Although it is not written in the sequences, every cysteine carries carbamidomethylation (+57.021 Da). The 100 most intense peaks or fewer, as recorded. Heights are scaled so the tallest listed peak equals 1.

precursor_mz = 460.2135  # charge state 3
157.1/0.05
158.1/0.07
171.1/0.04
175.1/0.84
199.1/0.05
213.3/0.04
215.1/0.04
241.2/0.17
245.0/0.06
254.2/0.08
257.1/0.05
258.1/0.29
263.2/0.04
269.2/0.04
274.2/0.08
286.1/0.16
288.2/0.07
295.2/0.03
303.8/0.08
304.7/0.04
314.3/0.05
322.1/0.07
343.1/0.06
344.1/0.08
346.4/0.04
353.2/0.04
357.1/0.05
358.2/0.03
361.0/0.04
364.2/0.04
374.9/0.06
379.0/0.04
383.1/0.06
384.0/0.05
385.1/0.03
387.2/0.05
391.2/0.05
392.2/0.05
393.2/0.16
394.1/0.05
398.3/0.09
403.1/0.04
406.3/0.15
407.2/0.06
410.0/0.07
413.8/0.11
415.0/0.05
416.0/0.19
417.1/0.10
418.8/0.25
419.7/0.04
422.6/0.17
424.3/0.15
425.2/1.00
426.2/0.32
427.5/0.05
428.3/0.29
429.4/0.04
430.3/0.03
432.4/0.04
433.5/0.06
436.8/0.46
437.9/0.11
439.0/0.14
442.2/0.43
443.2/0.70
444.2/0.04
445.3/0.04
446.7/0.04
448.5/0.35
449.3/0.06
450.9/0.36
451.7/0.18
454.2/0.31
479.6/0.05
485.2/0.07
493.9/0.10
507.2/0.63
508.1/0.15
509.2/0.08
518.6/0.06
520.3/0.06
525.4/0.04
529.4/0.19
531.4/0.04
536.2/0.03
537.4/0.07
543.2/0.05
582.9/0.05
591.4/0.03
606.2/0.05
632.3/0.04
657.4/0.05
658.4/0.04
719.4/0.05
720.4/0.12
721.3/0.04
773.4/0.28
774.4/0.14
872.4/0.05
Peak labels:
m/z 175.1: y1 +R
m/z 393.2: y3 +AM[+15.9949]
m/z 507.2: y4 +N
m/z 606.2: y5 +V
m/z 303.8: y5++
m/z 418.8: y7++ +N[+0.9840]D
m/z 215.1: b2 +VD
m/z 343.1: b3 +Q
m/z 773.4: b7
m/z 872.4: b8 +V
m/z 436.8: b8++
m/z 493.9: b9++ +N
m/z 529.4: b10++ +A
m/z 454.2: parent-H2O+++
m/z 394.1: y3 isotope
m/z 508.1: y4 isotope
m/z 774.4: b7 isotope
Rank 1: VDQLSN[+0.9840]DVNAM[+15.9949]R
Est. probability: 0.98
Could also be: none
Modifications: deamidation on N6 and oxidation on M11
Molecular formula: C54H91N17O23S
Share of listed intensity explained: 31%
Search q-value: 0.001
Protein match: Major outer membrane lipoprotein Lpp (lpp, P69778)
Location: 41-52
Neutral mass: 1377.619 Da
Order not fixed by the main ion series: V1-D2, L4-S5, N6-D7

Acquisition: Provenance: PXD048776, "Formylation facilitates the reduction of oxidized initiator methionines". The biological material was derived from Escherichia coli. Recorded for this sample: method: C18 nanoLC, Orbitrap Fusion Lumos, positive mode, DDA CID. The peptides come from proteins digested with trypsin. Method used for fragmentation: CID. Expect fragment mass errors of up to 0.5 m/z.